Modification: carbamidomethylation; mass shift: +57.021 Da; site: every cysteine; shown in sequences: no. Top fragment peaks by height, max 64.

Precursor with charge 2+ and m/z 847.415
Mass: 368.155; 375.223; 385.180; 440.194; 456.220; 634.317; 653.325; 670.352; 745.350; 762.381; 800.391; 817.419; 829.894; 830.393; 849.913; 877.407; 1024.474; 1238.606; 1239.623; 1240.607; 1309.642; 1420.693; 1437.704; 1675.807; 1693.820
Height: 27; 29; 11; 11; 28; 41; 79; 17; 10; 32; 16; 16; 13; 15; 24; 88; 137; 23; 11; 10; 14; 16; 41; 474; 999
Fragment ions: y3 375.223, y5 634.317, y6 762.381, y7 877.407, y8 1024.474, y9 1238.606, y10 1309.642, y11 1437.704, b3 385.180, b4 456.220, b5 670.352, b6 817.419, y6-NH3 745.350, b3-NH3 368.155, b5-NH3 653.325, b6-NH3 800.391, prec 1693.820
Hits:
#1 QQQAK(+86.04)FDQCVLDK, probability 90%
Explained intensity: 74% | Source protein: NADH dehydrogenase [ubiquinone] 1 alpha subcomplex subunit 8 (Ndufa8, Q9DCJ5) | Protein's organism: Mus musculus | Observed mass: 1692.815 Da

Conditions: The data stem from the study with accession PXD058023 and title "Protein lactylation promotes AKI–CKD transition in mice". Sample: Mus musculus. The sample: material: kidney. Proteolysis: trypsin. The instrument was timsTOF Pro. The peak lists were processed by MaxQuant, which moves fragments of known charge to their 1+ m/z.